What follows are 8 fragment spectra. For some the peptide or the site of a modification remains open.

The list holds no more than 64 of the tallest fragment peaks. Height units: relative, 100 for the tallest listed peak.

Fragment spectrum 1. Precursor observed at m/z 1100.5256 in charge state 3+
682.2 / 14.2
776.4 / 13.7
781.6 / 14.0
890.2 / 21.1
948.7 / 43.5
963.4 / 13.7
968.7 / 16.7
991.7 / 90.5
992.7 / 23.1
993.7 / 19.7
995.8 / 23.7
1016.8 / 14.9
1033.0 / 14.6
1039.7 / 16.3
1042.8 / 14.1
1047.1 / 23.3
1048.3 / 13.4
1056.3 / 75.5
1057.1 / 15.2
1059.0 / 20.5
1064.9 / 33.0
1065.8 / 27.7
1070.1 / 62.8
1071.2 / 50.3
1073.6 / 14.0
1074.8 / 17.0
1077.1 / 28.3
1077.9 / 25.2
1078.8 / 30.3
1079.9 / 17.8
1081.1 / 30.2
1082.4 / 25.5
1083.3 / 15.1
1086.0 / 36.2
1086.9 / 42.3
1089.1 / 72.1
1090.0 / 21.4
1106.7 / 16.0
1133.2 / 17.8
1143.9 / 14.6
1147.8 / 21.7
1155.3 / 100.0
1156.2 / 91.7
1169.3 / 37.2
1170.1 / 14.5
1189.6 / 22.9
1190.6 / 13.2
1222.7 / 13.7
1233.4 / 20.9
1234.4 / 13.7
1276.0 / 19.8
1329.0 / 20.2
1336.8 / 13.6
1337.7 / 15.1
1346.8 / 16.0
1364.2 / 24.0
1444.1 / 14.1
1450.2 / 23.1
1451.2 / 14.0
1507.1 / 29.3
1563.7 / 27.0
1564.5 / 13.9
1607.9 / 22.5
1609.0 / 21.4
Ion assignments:
781.6: b13++
963.4: b8
991.7: y8
992.7: y8 isotope
1033.0: b17++
1056.3: y17++
1106.7: y9
1155.3: b19++
1169.3: y19++
1189.6: b10
1190.6: b10 isotope
1233.4: y20++
1336.8: y11 or b22++
1444.1: y23++
1607.9: y13
1609.0: y13 isotope
Proposed sequence: VGTRC[Carbamidomethyl]C[Carbamidomethyl]TKPESERMPC[Propionamide]TEDYLSLILNR
Est. probability: 0.35
Observed mass: 3298.555 Da

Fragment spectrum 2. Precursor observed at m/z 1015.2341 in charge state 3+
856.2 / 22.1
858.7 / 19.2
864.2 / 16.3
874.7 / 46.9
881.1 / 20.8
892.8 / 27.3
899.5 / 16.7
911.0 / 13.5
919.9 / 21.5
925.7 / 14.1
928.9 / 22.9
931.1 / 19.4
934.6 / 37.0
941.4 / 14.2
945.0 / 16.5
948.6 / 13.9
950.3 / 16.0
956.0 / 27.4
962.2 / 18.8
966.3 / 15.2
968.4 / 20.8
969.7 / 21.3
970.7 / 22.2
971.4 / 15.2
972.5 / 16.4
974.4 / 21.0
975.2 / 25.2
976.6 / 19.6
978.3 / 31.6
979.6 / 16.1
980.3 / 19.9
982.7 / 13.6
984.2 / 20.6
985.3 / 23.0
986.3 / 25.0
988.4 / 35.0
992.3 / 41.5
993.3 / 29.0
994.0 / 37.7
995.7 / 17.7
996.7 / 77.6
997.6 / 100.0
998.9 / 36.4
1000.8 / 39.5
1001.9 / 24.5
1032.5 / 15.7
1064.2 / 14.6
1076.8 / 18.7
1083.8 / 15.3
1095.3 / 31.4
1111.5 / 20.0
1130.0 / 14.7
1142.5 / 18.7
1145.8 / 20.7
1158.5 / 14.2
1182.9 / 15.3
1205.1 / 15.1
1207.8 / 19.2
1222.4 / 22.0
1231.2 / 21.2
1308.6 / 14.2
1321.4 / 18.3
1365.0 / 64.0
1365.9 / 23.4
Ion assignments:
874.7: b15++
931.1: b16++
934.6: y25+++
992.3: b8
993.3: b8 isotope
1083.8: y10
1365.0: b24++
Proposed sequence: IEAHREQQPITTTLELVDIIKEGIPAK with an M+1 precursor
Est. probability: 0.50
Observed mass: 3042.680 Da (M+1 peak)

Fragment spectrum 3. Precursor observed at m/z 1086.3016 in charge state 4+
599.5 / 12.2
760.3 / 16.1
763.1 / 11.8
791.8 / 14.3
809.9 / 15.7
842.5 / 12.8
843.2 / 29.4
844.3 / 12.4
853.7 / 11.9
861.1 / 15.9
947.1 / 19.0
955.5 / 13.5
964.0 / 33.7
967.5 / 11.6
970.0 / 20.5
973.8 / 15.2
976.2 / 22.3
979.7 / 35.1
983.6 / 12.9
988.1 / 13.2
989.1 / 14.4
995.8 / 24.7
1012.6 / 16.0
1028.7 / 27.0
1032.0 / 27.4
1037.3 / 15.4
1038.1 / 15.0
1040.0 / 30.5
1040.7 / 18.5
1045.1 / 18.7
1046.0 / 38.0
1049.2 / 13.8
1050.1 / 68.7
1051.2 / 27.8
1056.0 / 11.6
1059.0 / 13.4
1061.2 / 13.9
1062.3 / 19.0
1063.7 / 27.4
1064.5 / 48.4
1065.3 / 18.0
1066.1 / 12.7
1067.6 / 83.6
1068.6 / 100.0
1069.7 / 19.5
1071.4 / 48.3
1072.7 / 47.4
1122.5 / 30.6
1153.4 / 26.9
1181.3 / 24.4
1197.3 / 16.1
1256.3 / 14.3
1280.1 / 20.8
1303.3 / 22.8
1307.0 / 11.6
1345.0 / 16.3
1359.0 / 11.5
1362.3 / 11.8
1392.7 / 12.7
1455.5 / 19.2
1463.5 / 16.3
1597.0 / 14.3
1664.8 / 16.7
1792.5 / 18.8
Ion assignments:
599.5: y11++ or y6-NH3
842.5: y8 or b7
955.5: y9
983.6: y18++
1040.0: y19++
1049.2: b26+++
1067.6: y10-NH3
1068.6: b17++
Proposed sequence: SMKAFNYM[Oxidation]PYFEHLDMNQINVTEPIDLELLIAIVSVK
Est. probability: 0.30
Other possibilities: DGSEETHEADGVFIYIGMKPLTAPFKDLGITNDVGYIVTK with an M+1 precursor, 0.20
The evidence is split between these peptides.
Observed mass: 4341.177 Da

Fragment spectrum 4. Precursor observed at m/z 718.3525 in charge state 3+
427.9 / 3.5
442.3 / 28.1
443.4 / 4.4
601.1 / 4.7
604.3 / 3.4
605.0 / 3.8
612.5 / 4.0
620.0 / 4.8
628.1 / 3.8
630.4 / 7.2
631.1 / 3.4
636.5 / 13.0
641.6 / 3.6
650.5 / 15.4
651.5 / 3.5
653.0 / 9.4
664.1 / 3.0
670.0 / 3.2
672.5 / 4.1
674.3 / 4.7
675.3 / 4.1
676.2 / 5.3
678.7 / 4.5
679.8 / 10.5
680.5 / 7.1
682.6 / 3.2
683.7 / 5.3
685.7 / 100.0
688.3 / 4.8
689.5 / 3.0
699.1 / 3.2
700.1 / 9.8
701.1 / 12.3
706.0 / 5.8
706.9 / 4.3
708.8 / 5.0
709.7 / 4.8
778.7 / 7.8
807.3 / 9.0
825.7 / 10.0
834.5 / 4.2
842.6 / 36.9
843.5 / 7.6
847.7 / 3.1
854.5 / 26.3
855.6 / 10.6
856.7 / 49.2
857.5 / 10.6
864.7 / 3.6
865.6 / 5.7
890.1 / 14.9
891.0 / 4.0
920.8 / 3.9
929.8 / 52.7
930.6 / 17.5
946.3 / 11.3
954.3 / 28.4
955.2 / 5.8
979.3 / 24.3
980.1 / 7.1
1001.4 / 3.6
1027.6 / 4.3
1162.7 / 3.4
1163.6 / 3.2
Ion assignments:
442.3: y4
443.4: y4 isotope
650.5: b12++
653.0: y18+++
685.7: y19+++
842.6: y16++
854.5: y8
855.6: y8 isotope
856.7: b16++
929.8: y17++
979.3: y18++
1027.6: y19++
Proposed sequence: VPVC[Propionamide]GAISSYNHPEADIGPR
Est. probability: 0.90
Modified residues: propionamide on C4; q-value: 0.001; Observed mass: 2152.036 Da

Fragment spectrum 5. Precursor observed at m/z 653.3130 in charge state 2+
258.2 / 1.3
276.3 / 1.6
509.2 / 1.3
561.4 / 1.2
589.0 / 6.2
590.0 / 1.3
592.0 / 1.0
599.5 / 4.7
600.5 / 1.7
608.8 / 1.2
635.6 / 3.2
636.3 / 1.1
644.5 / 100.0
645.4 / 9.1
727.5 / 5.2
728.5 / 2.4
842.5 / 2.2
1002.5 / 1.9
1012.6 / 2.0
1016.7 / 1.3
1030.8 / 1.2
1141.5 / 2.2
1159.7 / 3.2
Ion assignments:
276.3: y2
589.0: y9++
599.5: y5
600.5: y5 isotope
644.5: precursor-H2O++
727.5: y6
728.5: y6 isotope
1012.6: b8-H2O
1141.5: b9-H2O
Proposed sequence: EC[Carbamidomethyl]C[Carbamidomethyl]EKPLLEK
Est. probability: 0.75
Other possibilities: EC[Propionamide]C[Carbamidomethyl]DKPLLEK, 0.15
The evidence is split between these peptides.
Observed mass: 1304.611 Da

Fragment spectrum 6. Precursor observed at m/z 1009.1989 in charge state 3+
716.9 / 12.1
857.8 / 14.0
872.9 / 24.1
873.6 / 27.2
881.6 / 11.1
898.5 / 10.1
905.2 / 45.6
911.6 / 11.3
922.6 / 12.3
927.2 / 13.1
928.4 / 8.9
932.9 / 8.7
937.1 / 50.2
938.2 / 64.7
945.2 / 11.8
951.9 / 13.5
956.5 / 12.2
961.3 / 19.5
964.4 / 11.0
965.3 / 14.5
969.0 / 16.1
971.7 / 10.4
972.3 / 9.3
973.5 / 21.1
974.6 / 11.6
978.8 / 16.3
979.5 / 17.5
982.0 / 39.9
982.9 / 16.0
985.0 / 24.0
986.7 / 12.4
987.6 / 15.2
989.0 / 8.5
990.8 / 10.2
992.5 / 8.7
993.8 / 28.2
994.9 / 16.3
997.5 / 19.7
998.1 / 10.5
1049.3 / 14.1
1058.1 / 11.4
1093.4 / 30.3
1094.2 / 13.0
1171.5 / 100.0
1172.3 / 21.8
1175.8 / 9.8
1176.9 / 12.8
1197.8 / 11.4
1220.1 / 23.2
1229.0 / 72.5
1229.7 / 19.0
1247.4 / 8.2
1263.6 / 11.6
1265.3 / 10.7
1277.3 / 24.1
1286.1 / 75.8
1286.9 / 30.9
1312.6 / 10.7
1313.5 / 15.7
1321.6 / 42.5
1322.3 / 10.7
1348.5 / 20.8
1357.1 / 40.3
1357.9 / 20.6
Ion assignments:
872.9: y16++
905.2: y26+++
911.6: y8 or b10
937.1: y17++
938.2: y27+++
993.8: y18++
1058.1: y19++ or b21++
1093.4: y20++
1171.5: y22++
1175.8: y10
1229.0: y23++
1286.1: y24++
1321.6: y25++
1357.1: y26++
Proposed sequence: LTVAANNGVAQ[Deamidated]IKPTNSGLYTTVYDKTGK
Est. probability: 0.25
Other possibilities: LTVAANN[Deamidated]GVAQIKPTNSGLYTTVYDKTGK, 0.25; LTVAANNGVAQIKPTN[Deamidated]SGLYTTVYDKTGK, 0.15
Positional isomers that this scan does not fully resolve.
Observed mass: 3024.575 Da

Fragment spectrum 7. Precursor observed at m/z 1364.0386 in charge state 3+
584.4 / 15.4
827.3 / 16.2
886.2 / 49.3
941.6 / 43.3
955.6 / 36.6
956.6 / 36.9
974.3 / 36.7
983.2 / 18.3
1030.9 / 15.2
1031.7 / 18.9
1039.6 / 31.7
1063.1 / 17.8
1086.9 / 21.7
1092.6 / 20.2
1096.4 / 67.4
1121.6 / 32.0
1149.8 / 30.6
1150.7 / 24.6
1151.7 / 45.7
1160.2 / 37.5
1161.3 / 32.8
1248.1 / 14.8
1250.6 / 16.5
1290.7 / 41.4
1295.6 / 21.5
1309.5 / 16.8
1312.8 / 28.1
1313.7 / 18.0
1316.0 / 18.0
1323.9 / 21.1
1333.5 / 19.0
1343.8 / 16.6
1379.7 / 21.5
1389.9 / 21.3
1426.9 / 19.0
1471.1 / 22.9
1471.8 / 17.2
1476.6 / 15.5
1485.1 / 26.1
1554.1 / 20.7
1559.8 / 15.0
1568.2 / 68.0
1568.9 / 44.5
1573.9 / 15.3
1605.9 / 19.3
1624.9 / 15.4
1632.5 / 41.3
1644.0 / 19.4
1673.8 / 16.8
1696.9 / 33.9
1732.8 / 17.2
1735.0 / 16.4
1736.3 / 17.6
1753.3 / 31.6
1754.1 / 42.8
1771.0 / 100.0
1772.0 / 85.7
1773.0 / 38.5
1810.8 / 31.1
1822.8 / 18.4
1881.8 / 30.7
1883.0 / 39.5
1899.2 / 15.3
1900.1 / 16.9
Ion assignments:
584.4: b5
827.3: b7
886.2: y16++
955.6: y9
956.6: b8-H2O
1039.6: y27+++
1063.1: y19++
1092.6: y10
1096.4: b18++
1121.6: b9
1149.8: y11
1150.7: y11 isotope
1151.7: b19-H2O++
1250.6: b10
1290.7: y33+++
1312.8: y12
1313.7: y12 isotope
1333.5: b22++
1379.7: b11
1389.9: b23++
1471.1: b24++
1568.2: b26++
1632.5: y28++
1673.8: y15
1696.9: y29++
1754.1: y30++
1771.0: y16
1772.0: y16 isotope
1810.8: y31++
Proposed sequence: YGHILNEFFEQ[Deamidated]KVEETLIQPTFIYGHPTEISPLAK
Est. probability: 0.50
Other possibilities: YGHILNEFFEQKVEETLIQ[Deamidated]PTFIYGHPTEISPLAK, 0.25; YGHILNEFFEQKVEETLIQPTFIYGHPTEISPLAK with an M+1 precursor, 0.10
Observed mass: 4089.094 Da

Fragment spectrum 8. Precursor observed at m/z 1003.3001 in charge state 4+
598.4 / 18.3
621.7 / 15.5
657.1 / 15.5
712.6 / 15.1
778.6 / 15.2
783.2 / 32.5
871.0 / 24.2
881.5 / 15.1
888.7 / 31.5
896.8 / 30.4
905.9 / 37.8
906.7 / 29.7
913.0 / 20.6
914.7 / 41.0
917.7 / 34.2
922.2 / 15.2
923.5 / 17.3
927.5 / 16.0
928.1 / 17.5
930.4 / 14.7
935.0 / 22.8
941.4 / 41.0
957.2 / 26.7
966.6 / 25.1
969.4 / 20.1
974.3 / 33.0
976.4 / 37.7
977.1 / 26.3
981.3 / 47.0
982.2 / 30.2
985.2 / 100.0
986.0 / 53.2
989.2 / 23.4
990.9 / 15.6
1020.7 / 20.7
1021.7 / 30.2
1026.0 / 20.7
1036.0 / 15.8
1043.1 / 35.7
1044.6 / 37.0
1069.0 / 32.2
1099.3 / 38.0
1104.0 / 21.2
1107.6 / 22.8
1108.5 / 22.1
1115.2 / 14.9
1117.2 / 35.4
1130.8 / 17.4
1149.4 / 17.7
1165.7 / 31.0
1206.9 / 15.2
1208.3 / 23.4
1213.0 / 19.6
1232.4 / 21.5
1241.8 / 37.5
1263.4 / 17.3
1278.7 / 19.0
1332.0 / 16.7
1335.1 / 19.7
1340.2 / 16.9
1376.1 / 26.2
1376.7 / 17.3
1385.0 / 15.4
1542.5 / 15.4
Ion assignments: no ion series assigned
Proposed sequence: unknown
Observed mass: 4009.171 Da

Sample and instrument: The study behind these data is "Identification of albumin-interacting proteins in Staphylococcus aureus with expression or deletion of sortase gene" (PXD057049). Species sampled: Staphylococcus aureus. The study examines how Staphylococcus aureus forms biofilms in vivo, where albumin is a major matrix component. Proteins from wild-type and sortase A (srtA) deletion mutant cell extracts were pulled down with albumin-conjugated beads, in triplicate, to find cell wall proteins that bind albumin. Experimental condition: genotype: wild type; treatment: albumin bait; extract: albumin pull-down. The proteins had been digested by trypsin. Mass spectrometer LTQ Orbitrap Elite, fragmentation CID. Fragment masses are of low resolution, good to about 0.5 m/z.